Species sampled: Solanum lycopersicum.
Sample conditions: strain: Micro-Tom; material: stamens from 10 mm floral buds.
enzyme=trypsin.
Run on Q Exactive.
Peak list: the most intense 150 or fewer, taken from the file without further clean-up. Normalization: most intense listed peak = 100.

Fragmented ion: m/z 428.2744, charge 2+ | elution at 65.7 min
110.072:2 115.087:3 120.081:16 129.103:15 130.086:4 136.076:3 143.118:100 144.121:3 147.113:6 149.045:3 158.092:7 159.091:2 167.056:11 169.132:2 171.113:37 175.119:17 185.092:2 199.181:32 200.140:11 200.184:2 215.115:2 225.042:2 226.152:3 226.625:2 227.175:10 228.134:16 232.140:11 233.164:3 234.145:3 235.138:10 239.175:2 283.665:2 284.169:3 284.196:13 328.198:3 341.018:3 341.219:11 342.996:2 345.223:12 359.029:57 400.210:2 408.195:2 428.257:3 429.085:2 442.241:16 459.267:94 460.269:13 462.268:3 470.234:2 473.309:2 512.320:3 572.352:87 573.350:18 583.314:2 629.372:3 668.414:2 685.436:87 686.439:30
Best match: GIIINIGR, probability 0.50; else GILINIGR, probability 0.50
The I/L forms fit the peaks equally well.
Measured neutral mass: 854.534 Da
Fragment annotation (top candidate):
- 143.12: a2
- 144.12: a2 iso1
- 158.09: y1-NH3
- 171.11: b2
- 175.12: y1
- 199.18: int. II-CO
- 200.14: int. IN-CO
- 200.18: int. II-CO iso1
- 215.12: y2-NH3
- 227.18: int. II
- 228.13: int. IN
- 232.14: y2
- 284.20: b3
- 328.20: y3-NH3
- 341.22: int. IIN
- 345.22: y3
- 442.24: y4-NH3
- 459.27: y4
- 460.27: y4 iso1
- 572.35: y5
- 573.35: y5 iso1
- 668.41: y6-NH3
- 685.44: y6
- 686.44: y6 iso1